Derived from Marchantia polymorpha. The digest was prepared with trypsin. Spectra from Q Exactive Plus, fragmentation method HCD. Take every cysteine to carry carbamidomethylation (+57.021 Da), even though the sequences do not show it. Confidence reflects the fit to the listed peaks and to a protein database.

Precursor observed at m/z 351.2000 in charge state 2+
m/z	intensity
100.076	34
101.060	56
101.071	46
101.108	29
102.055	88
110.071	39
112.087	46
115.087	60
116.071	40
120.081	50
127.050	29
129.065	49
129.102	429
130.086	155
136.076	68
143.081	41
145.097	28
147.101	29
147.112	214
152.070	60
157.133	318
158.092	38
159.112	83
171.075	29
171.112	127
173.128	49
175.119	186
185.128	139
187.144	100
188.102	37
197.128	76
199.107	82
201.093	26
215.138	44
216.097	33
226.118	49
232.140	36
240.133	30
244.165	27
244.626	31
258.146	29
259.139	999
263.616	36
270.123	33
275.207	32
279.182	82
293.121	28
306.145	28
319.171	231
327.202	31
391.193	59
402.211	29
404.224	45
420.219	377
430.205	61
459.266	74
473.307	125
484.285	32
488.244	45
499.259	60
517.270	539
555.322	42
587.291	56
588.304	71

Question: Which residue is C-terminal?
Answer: That is arginine (R).

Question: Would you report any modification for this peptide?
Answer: None.

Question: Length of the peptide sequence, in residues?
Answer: It contains 7 residues.

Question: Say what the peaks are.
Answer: 112.087: Imm-R-NH3; 157.133: a2; 158.092: y1-NH3; 171.112: internal PT-CO; 175.119: y1; 185.128: b2; 199.107: internal PT; 232.140: y2; 259.139: y5²⁺; 319.171: y3; 402.211: y4-H2O; 420.219: y4; 499.259: y5-H2O; 517.270: y5; 588.304: y6

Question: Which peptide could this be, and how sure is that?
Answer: LAPTSGR - 99%

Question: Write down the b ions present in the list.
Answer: b2.

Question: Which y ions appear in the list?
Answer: y1, y2, y3, y4, y5 and y6.

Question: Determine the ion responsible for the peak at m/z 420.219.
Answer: The peak at m/z 420.219 is assigned to y4, which represents the last 4 residues (TSGR), charge 1+.

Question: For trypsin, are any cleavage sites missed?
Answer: Missed cleavages: none.